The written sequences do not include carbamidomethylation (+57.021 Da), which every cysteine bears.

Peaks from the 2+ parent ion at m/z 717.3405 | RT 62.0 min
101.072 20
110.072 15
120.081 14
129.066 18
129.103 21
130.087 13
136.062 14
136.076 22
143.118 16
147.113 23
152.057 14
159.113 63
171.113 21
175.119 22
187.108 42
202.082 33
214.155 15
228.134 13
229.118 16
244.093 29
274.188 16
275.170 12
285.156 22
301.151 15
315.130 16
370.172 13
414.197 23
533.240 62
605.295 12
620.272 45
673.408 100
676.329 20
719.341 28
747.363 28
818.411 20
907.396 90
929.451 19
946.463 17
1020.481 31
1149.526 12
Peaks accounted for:
a2+: 143.118
b2+: 171.113
y1+: 175.119
y2+: 274.188
b3+: 285.156
int(ANE): 315.130
b4+: 414.197
y5+: 605.295
y6+: 676.329
y7+: 747.363
y8+: 907.396
y9+: 1020.481
y10+: 1149.526
Top hit: VANEICAASDEVR - very high
Modified residues: only the fixed ones; Formula: C57H96N18O23S; Calculated mass: 1432.6616 Da; Matched intensity: 31%; Protein: Inositol 1,4,5-trisphosphate receptor itr-1 (itr-1, Q9Y0A1); Position in protein: 1468-1480; Species: Caenorhabditis elegans

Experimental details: Species in the dataset: Caenorhabditis elegans and Homo sapiens. Protease used: trypsin. The peptide ions were fragmented by HCD; the mass spectrometer was Q Exactive HF.